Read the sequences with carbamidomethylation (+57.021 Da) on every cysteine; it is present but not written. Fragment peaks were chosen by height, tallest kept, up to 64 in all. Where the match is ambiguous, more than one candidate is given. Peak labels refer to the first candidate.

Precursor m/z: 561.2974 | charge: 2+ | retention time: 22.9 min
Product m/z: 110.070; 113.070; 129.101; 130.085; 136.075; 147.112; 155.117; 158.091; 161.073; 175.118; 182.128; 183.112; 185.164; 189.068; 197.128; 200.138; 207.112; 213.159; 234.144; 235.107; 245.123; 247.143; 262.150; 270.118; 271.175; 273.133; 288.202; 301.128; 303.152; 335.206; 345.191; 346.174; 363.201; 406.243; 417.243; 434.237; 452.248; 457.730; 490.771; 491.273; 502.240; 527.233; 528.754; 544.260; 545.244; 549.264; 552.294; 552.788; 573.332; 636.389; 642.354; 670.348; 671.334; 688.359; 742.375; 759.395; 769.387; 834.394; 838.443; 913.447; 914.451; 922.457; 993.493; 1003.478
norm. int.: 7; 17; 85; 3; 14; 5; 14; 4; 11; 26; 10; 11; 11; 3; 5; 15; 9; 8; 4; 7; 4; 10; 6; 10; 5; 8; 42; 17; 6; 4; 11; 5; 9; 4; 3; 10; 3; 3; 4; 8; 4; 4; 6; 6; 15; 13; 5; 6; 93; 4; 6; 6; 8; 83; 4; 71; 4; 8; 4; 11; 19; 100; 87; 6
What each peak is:
136.075 → imm(Y)
158.091 → y1-NH3
175.118 → y1
182.128 → b2-H2O
183.112 → b2-NH3
200.138 → b2
207.112 → internal-AY-CO
235.107 → internal-AY
271.175 → y2-NH3
288.202 → y2
335.206 → a3
345.191 → b3-H2O
346.174 → b3-NH3
363.201 → b3
406.243 → a4
417.243 → y3
434.237 → b4
549.264 → b5
552.294 → precursor-H2O++
552.788 → precursor-NH3++
573.332 → y5
670.348 → y6-H2O
671.334 → y6-NH3
688.359 → y6
742.375 → y7-NH3
759.395 → y7
834.394 → b8
922.457 → y8
993.493 → y9
Top candidate: KAYAN(deam)GVELR
P(correct): 99%
Elemental formula: C49H80N14O16; Theoretical neutral mass: 1120.5877 Da; Share of listed intensity explained: 66%; Bonds covered: 8 of 9; Measured neutral mass: 1120.580 Da; Order taken from the database: G6-V7

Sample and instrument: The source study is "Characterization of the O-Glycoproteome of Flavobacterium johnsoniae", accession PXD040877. Source species: Flavobacterium johnsoniae UW101. Conditions of this sample: strain: UW101; material: soluble fraction; extract: SDS-PAGE gel bands, trypsin digest. Enzymatic digestion was performed using trypsin. Mass spectrometer used: Orbitrap Fusion Lumos.